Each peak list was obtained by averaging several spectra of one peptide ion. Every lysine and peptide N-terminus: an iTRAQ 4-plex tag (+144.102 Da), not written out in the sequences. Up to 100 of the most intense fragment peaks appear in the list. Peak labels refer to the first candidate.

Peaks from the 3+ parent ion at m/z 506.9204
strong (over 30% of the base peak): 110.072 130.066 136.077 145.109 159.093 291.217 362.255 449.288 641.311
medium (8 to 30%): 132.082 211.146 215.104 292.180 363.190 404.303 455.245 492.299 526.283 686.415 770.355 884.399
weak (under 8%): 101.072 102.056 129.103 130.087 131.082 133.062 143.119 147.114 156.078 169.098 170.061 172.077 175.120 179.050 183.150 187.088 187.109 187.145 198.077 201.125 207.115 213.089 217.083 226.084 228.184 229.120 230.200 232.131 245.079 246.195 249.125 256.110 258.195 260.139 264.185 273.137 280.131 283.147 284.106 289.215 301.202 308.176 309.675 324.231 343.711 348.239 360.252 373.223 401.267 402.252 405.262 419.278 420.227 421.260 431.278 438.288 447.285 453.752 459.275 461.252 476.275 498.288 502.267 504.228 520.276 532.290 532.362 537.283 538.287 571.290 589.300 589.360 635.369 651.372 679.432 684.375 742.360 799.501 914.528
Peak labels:
159.093  W immonium
291.217  y1
362.255  y2
449.288  y3
136.077  Y immonium
145.109  cleaved tag
641.311  b4
292.180  b1
526.283  b3
455.245  b2
770.355  b5
884.399  b6
102.056  E immonium
264.185  a1
635.369  y4
309.675  y4-NH3^2
431.278  y3-H2O
498.288  a3
742.360  a5
245.079  int DE
217.083  int DE-CO
Proposed peptide: FYADENWSAK
Confidence: almost certain
Intensity explained: 54%

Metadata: Taxon: Plasmodium falciparum. Ion dissociation was performed by HCD.